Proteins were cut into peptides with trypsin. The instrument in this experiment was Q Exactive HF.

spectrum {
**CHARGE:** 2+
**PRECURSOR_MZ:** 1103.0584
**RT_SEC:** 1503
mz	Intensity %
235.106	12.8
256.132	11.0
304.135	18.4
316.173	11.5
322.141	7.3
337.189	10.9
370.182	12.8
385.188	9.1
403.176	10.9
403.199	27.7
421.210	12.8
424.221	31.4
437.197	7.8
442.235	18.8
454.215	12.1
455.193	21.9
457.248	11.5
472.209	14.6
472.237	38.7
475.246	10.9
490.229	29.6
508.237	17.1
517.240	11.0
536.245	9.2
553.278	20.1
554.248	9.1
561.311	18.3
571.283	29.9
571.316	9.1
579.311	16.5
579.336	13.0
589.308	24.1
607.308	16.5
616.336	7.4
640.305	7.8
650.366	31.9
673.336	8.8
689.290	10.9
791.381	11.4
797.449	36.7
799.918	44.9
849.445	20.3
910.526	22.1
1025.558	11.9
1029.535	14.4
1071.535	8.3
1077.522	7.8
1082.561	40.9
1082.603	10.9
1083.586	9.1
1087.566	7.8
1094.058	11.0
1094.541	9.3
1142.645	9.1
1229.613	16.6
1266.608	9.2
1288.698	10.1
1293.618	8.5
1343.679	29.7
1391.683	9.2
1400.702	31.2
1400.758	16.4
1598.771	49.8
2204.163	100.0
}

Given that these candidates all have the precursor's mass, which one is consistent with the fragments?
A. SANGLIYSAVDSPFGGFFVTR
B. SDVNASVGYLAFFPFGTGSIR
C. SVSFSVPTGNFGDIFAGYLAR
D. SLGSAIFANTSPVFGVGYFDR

Best fit: C
b and y ions that find a matching peak: 1 for A, 1 for B, 13 for C and 0 for D.

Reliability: secure, 99%
Peaks accounted for: y15 at 1598.771; y10 at 1082.561; y6 at 650.366; y13 at 1400.702; y12 at 1343.679; b5-H2O at 490.229; b4-H2O at 403.199; b6-H2O at 589.308; y8 at 910.526; y16 2+ at 849.445; b5 at 508.237; y11 at 1229.613; b6 at 607.308; a6 at 579.311; y5 at 579.336; b4 at 421.210; y9 at 1025.558; y15-NH3 2+ at 791.381; parent-H2O 2+ at 1094.058; b3-H2O at 256.132; internal PTGNF at 517.240; parent-NH3 2+ at 1094.541; internal SFS at 322.141